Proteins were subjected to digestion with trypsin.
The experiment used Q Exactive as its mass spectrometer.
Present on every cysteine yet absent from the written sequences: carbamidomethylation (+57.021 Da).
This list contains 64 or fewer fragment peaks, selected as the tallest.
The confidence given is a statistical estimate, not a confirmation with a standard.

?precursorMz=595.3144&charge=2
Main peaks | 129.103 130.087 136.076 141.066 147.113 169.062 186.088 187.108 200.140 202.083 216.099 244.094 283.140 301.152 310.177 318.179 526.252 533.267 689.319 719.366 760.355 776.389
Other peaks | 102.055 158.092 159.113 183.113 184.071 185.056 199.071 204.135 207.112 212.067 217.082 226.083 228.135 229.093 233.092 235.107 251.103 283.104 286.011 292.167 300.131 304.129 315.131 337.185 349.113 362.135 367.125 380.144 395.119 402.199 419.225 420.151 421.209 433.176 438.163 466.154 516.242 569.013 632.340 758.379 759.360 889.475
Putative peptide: VSNLGSVNTNGK
Conf.: 99%
Mods: none
Chemical formula: C48H84N16O19
Monoisotopic mass: 1188.6099 Da
Precursor mass error: +3.7 ppm
Matched intensity: 37%
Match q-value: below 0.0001
Precursor neutral mass: 1188.614 Da
Peak identities: y1-H2O 129.103, y1-NH3 130.087, y1 147.113, a2 159.113, b2 187.108, y2 204.135, b3-H2O 283.140, b3 301.152, y3 318.179, y4-NH3 402.199, y4 419.225, y5-NH3 516.242, y5 533.267, y6 632.340, y7 719.366, y8-H2O 758.379, y8-NH3 759.360, y8 776.389, y9 889.475
Probable co-eluting peptide: ANNEAYSEYK [z=2] - b2 186.088, b3 300.131, y2 310.177, y4 526.252, y5 689.319, y6 760.355